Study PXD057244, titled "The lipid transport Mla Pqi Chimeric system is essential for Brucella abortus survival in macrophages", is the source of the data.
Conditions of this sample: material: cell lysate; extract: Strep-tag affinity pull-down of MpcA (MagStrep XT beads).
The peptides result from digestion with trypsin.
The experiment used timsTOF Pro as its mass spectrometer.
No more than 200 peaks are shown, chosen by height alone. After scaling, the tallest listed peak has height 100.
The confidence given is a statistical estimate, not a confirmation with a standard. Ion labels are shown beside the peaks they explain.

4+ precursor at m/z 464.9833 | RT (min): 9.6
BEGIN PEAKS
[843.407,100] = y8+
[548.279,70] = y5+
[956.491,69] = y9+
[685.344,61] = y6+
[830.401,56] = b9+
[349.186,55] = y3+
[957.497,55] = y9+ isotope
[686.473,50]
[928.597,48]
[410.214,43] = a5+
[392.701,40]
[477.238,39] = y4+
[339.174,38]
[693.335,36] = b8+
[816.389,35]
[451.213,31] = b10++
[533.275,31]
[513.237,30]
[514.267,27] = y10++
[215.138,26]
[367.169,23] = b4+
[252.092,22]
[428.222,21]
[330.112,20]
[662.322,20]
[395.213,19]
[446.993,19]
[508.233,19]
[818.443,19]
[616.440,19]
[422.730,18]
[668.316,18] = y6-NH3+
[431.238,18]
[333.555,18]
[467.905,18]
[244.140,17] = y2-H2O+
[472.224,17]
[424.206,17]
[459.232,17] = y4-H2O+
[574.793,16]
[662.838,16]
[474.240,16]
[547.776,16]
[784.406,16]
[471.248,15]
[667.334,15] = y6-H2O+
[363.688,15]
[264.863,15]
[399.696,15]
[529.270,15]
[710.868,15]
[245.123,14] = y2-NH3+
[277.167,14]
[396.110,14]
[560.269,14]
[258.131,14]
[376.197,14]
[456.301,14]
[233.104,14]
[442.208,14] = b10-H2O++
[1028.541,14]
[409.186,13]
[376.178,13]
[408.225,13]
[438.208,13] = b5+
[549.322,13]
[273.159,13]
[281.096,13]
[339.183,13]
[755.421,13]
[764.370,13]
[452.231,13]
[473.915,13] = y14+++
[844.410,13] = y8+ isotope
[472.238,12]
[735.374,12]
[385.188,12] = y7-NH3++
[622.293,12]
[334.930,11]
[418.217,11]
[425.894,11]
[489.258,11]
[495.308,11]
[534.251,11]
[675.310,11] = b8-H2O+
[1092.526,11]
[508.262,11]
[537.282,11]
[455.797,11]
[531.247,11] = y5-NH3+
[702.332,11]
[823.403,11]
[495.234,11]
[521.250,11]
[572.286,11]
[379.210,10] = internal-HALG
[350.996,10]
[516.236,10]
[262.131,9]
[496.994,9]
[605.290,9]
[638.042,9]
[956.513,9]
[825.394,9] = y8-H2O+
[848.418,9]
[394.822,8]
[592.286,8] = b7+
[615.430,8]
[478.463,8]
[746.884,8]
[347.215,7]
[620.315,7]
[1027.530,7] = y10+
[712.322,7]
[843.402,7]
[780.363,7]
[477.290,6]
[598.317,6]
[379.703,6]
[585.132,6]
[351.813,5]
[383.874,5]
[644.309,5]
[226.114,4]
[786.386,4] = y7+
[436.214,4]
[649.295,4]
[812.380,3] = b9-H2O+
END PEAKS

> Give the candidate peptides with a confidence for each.
1. AGTHAPGTHALGTHAQSSR: 0.99

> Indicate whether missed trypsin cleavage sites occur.
It has none.